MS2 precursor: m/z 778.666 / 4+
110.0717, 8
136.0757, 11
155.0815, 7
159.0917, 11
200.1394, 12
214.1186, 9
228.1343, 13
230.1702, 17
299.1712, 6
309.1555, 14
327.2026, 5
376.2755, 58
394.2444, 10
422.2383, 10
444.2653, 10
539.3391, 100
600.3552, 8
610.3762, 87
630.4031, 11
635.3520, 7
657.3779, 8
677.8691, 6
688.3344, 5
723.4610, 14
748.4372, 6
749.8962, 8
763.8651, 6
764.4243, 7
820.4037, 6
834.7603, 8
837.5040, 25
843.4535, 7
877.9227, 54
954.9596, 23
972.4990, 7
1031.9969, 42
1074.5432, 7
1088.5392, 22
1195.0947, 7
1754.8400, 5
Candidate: (+229.16)-VDGVGWEQGMTHLDPGPGLVNLAYK(+229.16) - 99%
Formula: C135[13C]8H221N33[15N]2O40S | Share of listed intensity explained: 89% | Bond coverage: 16 of 24 | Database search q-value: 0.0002 | Measured neutral mass: 3110.635 Da | Stretches of unproven order: V1-D2, G3-V4, Q8-H12, P15-G16, P17-G18
Assigned peaks:
ion	m/z
immonium H	110.0717
immonium Y	136.0757
internal PG	155.0815
immonium W	159.0917
internal NL-28	200.1394
internal VN	214.1186
internal NL	228.1343
tag ion	230.1702
internal NLA	299.1712
internal PGPG	309.1555
internal LVN	327.2026
y1	376.2755
internal PGPGL	422.2383
b2	444.2653
y2	539.3391
b4	600.3552
y3	610.3762
b5	657.3779
y4	723.4610
b12^2	763.8651
b13^2	820.4037
y5	837.5040
b6	843.4535
b14^2	877.9227
b16^2	954.9596
b7	972.4990
b18^2	1031.9969
b19^2	1088.5392
b21^2	1195.0947
b14	1754.8400

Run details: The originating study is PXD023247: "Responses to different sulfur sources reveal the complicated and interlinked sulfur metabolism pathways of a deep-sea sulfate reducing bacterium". Organism: Oceanidesulfovibrio marinus. The sample: run type: fraction series; strain: CS1; material: cells. Proteolysis: trypsin. Fragment spectra were generated by HCD and measured on Q Exactive Plus.